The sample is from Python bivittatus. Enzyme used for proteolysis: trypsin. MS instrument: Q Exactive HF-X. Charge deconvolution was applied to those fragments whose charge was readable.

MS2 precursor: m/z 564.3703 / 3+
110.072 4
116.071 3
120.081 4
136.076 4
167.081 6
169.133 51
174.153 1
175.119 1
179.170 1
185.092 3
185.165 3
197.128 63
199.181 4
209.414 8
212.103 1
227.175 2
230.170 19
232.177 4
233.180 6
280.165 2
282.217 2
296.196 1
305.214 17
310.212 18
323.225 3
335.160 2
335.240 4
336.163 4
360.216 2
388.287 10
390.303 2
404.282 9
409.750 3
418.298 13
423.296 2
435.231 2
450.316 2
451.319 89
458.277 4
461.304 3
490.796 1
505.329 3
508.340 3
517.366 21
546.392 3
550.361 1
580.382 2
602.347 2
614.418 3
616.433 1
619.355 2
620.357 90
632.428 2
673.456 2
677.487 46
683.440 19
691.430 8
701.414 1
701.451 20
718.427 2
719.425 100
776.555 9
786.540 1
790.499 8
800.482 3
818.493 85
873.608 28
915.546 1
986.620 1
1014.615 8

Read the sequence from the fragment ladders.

Neutral precursor mass: 1690.089 Da, from m/z 564.3703 at charge 3+.

From the C-terminus, the y series, with water plus one proton (19.018) as its origin:
y1 451.319: +432.301 = K(+304.21)
y3 677.487: +226.168 = tentatively L/I + L/I
y4 776.555: +99.068 = V
y5 873.608: +97.053 = P
Whole peptide (MH+) minus the last y ion: 817.49 = unidentified residues

b series, read from the N-terminus, beginning at a proton (1.007):
b1 418.298: +417.291 = L/I with the terminal +304.21
b2 505.329: +87.031 = S
b3 620.357: +115.028 = D
b4 719.425: +99.068 = V
b5 818.493: +99.068 = V
b6 915.546: +97.053 = P
b7 1014.615: +99.069 = V
Final b -> MH+ less water: 658.47 = unidentified residues

From these steps alone: (+304.21)-LSDVVPV[gap 226.168]K(+304.21). Each L may be isoleucine.

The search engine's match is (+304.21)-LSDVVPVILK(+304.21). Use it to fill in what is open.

IL accounts for the 226.168 gap (calc. 226.168).
The peptide's calculated mass is 1690.089 Da.

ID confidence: 0.99
Assigned peaks:
719.425: b4
620.357: b3
451.319: y1
818.493: b5
197.128: internal VP
169.133: internal VP-CO
677.487: y3
873.608: y5
310.212: internal PVI
305.214: whole tag
418.298: b1
776.555: y4
790.499: a5
691.430: a4
1014.615: b7
199.181: internal IL-CO
505.329: b2
800.482: b5-H2O
546.392: y2-H2O
423.296: internal PVIL
227.175: internal IL
390.303: a1
602.347: b3-H2O
701.414: b4-H2O
296.196: internal VVP
915.546: b6
986.620: a7